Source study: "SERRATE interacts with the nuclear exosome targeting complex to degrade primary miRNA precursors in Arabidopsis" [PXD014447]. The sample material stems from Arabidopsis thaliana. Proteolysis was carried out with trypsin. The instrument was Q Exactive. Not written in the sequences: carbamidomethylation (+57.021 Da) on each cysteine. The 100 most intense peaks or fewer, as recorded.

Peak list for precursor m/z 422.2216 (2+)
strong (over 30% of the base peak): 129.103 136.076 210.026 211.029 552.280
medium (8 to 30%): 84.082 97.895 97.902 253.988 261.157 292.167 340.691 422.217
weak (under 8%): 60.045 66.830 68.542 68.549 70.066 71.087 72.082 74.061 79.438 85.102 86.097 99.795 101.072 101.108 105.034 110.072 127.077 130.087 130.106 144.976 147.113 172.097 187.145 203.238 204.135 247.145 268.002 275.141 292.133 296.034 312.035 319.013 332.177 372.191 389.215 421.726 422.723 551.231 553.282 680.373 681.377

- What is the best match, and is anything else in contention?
  YKYQGGK [near certain, 99%]

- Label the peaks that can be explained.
  y1-H2O at 129.103; immonium Y at 136.076; y5 at 552.280; immonium K-NH3 at 84.082; y3 at 261.157; y6 2+ at 340.691; b2 at 292.167; y4 at 389.215; y1 at 147.113; y6 at 680.373; y4-NH3 at 372.191; y6-NH3 2+ at 332.177; b2-NH3 at 275.141; y1-NH3 at 130.087; immonium Q at 101.072; immonium K at 101.108; y5 iso1 at 553.282; y1-H2O iso1 at 130.106; y2 at 204.135; y6 iso1 at 681.377

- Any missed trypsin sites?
  1 in total, after K2.